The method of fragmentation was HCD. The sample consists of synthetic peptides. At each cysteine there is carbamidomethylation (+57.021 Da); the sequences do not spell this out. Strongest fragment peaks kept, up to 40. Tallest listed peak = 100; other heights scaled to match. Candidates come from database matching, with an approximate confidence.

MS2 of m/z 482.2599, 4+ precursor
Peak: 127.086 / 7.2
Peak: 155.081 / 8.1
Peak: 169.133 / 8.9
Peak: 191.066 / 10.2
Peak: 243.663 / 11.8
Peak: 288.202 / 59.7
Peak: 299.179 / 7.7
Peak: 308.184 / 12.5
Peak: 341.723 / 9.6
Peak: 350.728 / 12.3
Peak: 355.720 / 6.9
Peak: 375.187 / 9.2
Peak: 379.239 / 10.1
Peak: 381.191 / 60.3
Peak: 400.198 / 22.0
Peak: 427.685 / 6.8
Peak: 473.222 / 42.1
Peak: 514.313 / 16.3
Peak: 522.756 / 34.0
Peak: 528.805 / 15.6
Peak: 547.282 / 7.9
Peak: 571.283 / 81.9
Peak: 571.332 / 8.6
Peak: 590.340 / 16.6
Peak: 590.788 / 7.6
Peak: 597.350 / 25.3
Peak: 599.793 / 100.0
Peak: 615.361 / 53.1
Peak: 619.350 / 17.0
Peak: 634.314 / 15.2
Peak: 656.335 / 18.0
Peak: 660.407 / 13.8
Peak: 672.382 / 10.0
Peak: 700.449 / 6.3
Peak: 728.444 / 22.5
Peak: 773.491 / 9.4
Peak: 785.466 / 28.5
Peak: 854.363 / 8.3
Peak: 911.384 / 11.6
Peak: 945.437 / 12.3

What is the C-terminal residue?
R = arginine.

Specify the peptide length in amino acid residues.
Residues: 18.

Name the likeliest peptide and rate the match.
PRFLTLGPVSSHSSGDLR
Posterior probability: 0.99

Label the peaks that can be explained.
| m/z | ion |
|---|---|
| 599.79 | y12++ |
| 571.28 | y11++ |
| 381.19 | y11+++ |
| 288.20 | y2 |
| 615.36 | b5 |
| 473.22 | y9++ |
| 522.76 | y10++ |
| 785.47 | b7 |
| 597.35 | b5-H2O |
| 728.44 | b6 |
| 400.20 | y12+++ |
| 656.34 | y13++ |
| 514.31 | b4 |
| 634.31 | y6 |
| 308.18 | b5++ |
| 945.44 | y9 |
| 155.08 | int. GP |
| 547.28 | y5 |
| 299.18 | b5-H2O++ |
| 590.79 | y12-H2O++ |
| 127.09 | int. GP-CO |
| 355.72 | b6-H2O++ |
| 700.45 | a6 |